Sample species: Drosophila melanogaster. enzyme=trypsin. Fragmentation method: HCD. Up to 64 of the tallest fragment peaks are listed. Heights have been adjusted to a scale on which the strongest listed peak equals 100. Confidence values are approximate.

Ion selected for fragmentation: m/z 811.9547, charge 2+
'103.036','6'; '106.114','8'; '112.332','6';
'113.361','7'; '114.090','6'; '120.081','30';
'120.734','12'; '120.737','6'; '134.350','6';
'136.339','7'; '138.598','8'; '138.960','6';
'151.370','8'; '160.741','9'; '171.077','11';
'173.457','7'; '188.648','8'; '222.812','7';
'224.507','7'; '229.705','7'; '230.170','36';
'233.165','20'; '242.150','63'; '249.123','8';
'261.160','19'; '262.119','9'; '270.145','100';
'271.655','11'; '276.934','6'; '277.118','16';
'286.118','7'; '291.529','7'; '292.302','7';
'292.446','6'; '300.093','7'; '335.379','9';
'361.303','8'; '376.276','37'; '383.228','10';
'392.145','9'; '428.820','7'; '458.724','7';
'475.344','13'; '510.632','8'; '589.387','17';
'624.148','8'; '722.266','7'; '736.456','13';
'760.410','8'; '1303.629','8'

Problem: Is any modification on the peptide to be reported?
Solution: Yes, namely acetylation on the N-terminus and a TMT 6/10/11-plex tag on K12.

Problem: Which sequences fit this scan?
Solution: {"(+42.01)-AGVLFEDIFNVK(+229.16)": "99%"}

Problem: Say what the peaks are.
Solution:
mz,ion
376.276,y_1
475.344,y_2
589.387,y_3
736.456,y_4
171.077,b_2
270.145,b_3
383.228,b_4
242.150,a_3
233.165,int. LF-CO
249.123,int. FE-CO
261.160,int. LF
262.119,int. FN
277.118,int. FE
392.145,int. FED
120.081,F immonium
230.170,cleaved tag

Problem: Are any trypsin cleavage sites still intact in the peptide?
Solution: Zero.

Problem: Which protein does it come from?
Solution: DNA-directed RNA polymerases I, II, and III subunit RPABC3 (Polr2H, Q9VNZ3), residues 2 to 13.

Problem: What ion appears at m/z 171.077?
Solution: For m/z 171.077, the assignment is b_2: the first 2 residues (AG), charge 1+.

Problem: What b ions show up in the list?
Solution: b2, b3 and b4.